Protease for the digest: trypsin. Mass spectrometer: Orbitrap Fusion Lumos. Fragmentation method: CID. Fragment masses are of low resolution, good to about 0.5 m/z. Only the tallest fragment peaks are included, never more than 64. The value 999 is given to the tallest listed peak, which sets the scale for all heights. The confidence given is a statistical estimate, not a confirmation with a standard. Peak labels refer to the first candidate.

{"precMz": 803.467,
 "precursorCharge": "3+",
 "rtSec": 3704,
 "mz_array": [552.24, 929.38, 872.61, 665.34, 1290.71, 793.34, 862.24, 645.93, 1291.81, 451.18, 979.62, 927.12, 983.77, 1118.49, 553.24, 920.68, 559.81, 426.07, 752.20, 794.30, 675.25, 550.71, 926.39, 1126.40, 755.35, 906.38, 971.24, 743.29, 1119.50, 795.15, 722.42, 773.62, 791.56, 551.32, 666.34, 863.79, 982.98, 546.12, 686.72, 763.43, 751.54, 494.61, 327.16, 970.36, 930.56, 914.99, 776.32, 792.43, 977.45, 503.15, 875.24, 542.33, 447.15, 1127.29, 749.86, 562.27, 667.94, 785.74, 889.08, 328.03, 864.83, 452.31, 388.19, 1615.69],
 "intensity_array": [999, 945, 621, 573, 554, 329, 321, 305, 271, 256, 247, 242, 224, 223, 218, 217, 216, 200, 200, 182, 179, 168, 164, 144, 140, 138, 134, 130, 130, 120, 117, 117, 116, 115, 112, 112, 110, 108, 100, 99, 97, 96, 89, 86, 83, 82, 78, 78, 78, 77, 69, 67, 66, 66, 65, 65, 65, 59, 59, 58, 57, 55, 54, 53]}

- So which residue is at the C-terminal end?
  That is lysine (K).

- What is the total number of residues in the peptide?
  16 residues.

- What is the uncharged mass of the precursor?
  The calculation (m/z − 1.00728) × 3 returns 2407.379 Da.

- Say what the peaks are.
  451.18 (y1), 552.24 (y2), 665.34 (y3), 793.34 (y4), 906.38 (y5), 977.45 (y6), 1290.71 (y9), 645.93 (y9++), 862.24 (y10++), 926.39 (y11++), 982.98 (y12++), 722.42 (y14+++), 1118.49 (b7), 559.81 (b7++), 752.20 (b11++), 1615.69 (b12), 872.61 (b13++), 929.38 (b14++), 979.62 (b15++), 776.32 (y4-NH3), 426.07 (b4-H2O), 970.36 (b15-H2O++), 743.29 (b11-NH3++ or b11-H2O++), 452.31 (y1 isotope), 553.24 (y2 isotope), 666.34 (y3 isotope), 794.30 (y4 isotope), 1119.50 (b7 isotope), 1291.81 (y9 isotope)

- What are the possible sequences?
  NETVIEK[TMTpro]PTDALQITK[TMTpro]
Est. probability: 99%

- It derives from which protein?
  Titin (TTN, Q8WZ42), residues 16362 to 16377.

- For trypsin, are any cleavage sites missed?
  No site was missed.